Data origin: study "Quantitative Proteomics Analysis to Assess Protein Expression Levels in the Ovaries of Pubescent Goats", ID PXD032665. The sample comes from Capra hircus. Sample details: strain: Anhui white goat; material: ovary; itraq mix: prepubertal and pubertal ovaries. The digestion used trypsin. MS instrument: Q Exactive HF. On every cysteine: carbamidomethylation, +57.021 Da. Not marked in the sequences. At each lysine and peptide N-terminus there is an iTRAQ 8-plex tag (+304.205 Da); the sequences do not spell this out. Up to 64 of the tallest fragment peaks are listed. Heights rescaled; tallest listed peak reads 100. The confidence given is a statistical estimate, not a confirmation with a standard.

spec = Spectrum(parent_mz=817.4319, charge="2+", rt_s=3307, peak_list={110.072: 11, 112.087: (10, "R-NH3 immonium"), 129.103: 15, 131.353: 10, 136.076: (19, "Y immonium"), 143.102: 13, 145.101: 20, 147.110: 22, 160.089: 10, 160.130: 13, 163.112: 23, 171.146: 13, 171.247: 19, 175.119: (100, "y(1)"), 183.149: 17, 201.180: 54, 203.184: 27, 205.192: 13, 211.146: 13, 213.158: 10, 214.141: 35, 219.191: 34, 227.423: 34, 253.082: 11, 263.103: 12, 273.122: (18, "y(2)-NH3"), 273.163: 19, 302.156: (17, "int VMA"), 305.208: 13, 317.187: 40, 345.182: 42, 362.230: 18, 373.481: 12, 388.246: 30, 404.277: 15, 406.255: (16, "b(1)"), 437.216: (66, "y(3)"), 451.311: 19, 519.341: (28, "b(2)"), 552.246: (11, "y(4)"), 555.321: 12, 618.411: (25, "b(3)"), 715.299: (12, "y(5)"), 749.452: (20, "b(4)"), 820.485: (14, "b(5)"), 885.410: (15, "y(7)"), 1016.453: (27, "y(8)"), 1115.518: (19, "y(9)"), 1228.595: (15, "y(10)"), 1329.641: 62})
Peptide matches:
1) TLVMAVYDFDR (prob. 99%)
Modifications: only the fixed ones
Mass error: +0.3 ppm
Explained intensity: 38%
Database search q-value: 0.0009
Observed mass: 1632.849 Da
Order taken from the database: F9-D10